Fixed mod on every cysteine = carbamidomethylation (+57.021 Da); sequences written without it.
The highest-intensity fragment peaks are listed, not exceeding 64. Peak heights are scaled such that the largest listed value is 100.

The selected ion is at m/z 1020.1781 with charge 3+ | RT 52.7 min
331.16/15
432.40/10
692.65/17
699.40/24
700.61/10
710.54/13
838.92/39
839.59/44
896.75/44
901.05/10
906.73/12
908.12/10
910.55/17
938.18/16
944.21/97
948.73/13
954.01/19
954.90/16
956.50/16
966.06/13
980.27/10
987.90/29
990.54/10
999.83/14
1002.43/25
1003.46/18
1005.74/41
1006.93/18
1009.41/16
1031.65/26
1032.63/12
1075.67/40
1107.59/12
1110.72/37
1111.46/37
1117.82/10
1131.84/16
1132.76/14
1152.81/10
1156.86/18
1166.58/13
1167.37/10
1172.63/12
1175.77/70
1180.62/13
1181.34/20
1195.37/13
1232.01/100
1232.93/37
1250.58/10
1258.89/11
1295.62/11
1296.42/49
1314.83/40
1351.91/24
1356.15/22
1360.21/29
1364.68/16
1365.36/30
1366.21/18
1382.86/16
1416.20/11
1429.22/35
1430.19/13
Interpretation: VLQQKLEAIEDDSGRETDSSSAPAVTPSK
Est. probability: 99%
Lower-ranked matches: none found
Modifications: none; Chemical formula: C127H212N36O51; Calculated monoisotopic mass: 3057.5102 Da; Bonds covered: 13 of 28; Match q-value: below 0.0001; Protein match: Ubiquitin carboxyl-terminal hydrolase 14 (Usp14, Q9JMA1); Position in protein: 210-238; Protein's organism: Mus musculus; Measured neutral mass: 3057.512 Da
Identified fragments: y3+ 331.16; y4+ 432.40; y7+ 699.40; b6+ 710.54; y17++ 838.92; y18++ 896.75; b16++ 906.73; b8+ 910.55; y19++ 954.01; b18-H2O++ or b9-H2O+ 1005.74; y11+ 1031.65; y11+ M+1 1032.63; y22++ 1110.72; b10+ 1152.81; b22++ 1180.62; y24++ 1232.01; y25++ 1295.62; b26++ or b12-H2O+ 1364.68; b12+ 1382.86

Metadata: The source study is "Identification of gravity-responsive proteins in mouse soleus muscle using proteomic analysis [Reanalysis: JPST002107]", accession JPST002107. The sample originates from Mus musculus. Soleus muscle proteins, apparently split into soluble and insoluble fractions, tryptic digestion, LC-MS/MS data-dependent acquisition on LTQ Orbitrap Elite; Mascot search against UniProt, 1% FDR; label-free quantification in Progenesis. Sample conditions: strain: C57BL/6J; material: soleus muscle; treatment: hypergravity. The digestion used trypsin. Mass spectrometer: LTQ Orbitrap Elite. Expect fragment mass errors of up to 0.5 m/z.